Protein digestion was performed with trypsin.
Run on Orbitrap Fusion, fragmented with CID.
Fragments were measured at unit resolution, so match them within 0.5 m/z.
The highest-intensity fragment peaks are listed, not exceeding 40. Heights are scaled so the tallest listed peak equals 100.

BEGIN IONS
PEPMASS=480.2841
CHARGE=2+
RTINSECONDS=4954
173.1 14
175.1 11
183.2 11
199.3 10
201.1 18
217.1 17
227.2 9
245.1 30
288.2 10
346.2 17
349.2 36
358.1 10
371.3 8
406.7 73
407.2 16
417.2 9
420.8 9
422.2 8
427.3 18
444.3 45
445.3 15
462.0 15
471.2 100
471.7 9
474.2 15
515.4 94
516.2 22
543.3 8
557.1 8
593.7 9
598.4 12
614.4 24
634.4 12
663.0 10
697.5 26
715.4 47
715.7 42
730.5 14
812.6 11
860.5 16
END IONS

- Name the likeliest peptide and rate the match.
  1. FPTVAGVLR | 0.99

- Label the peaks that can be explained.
  y1 = 175.1; y2 = 288.2; y4 = 444.3; y5 = 515.4; y6 = 614.4; y7 = 715.4; y8 = 812.6; y8(2+) = 406.7; b2 = 245.1; b3 = 346.2; y7-H2O = 697.5; b2-H2O = 227.2; a2 = 217.1; a4 = 417.2; precursor-H2O(2+) = 471.2

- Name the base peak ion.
  The peak at m/z 471.2 belongs to precursor-H2O(2+), i.e. the whole peptide after loss of water.

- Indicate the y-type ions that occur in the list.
  y1, y2, y4, y5, y6, y7 and y8.